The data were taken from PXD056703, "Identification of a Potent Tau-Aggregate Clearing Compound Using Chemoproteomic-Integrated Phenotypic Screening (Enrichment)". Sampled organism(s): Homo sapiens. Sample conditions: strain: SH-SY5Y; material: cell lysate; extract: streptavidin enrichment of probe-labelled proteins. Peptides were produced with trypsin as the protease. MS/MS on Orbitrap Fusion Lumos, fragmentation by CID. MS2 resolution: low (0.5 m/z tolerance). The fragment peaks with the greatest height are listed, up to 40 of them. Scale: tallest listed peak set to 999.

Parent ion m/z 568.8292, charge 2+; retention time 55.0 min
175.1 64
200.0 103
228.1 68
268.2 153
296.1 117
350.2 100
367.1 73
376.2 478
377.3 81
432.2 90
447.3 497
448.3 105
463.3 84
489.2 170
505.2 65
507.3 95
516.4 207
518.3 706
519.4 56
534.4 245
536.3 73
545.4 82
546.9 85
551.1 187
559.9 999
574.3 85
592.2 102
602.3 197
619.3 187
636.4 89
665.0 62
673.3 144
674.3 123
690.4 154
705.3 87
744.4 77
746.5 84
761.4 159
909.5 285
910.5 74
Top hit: QVYDIAAK[TMT6plex] - confident, 99%
Modifications: a TMT 6/10/11-plex tag on K8 | Formula: C49[13C]4H86N11[15N]O15 | Calculated mass: 1135.6440 Da | Precursor error: -0.1 ppm | Bonds covered: 6 of 7 | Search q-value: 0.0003 | Protein: Alkyldihydroxyacetonephosphate synthase, peroxisomal (AGPS, O00116) | Taxon: Homo sapiens | Residues whose order the peaks leave open: D4-I5
What each peak is:
200.0 a2+
228.1 b2+
376.2 y1+
377.3 y1+ isotope
447.3 y2+
448.3 y2+ isotope
489.2 b4-NH3+
505.2 y7++
518.3 y3+
519.4 y3+ isotope
559.9 parent-H2O++
602.3 b5-NH3+
619.3 b5+
673.3 b6-NH3+
690.4 b6+
744.4 b7-NH3+
746.5 y5+
761.4 b7+
909.5 y6+
910.5 y6+ isotope